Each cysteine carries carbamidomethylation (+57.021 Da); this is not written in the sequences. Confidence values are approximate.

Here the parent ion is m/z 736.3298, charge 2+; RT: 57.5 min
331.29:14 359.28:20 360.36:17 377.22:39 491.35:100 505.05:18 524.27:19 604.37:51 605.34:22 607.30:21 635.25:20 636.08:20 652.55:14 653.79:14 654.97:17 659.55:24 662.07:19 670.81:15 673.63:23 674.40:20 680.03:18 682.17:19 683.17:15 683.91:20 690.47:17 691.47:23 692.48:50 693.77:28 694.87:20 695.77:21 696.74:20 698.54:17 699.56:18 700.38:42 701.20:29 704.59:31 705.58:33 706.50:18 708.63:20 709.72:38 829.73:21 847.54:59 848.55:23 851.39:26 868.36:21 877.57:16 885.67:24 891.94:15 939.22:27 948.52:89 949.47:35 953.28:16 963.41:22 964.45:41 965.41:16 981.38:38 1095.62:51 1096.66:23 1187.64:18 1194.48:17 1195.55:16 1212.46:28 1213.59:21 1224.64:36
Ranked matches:
* CSEFTNEICAKL (0.99)
Mods: only the fixed ones
Intensity explained: 49%
Source protein: Probable isocitrate dehydrogenase [NAD] subunit alpha, mitochondrial (Idh3a, Q9VWH4)
Position in protein: 366-377
Organism: Drosophila melanogaster
Ion assignments: {"y4": 491.35, "y8": 948.52, "y7": 847.54, "y5": 604.37, "y9": 1095.62, "b8-NH3": 964.45, "b3": 377.22, "b8": 981.38, "y10": 1224.64, "y8 13C": 949.47, "b10": 1212.46, "b7-NH3": 851.39, "y9 13C": 1096.66, "y7 13C": 848.55, "y5 13C": 605.34, "b8-H2O": 963.41, "b7": 868.36, "b10 13C": 1213.59, "b5-H2O": 607.30, "b4": 524.27, "b10-H2O": 1194.48, "b10-H2O 13C": 1195.55, "b8-NH3 13C": 965.41, "y3": 331.29}

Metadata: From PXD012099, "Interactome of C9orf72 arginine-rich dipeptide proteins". The sample is from Drosophila melanogaster. Conditions of this sample: material: brain (adult neurons); genotype: elavGS-driven polyGR (90-100 repeats) with GSTAP tag; treatment: bait: polyGR; extract: tandem affinity purification (GSTAP). Digestion of the proteins employed trypsin. The peptide ions were fragmented by CID; the mass spectrometer was LTQ Orbitrap Velos. Fragments were measured at unit resolution, so match them within 0.5 m/z.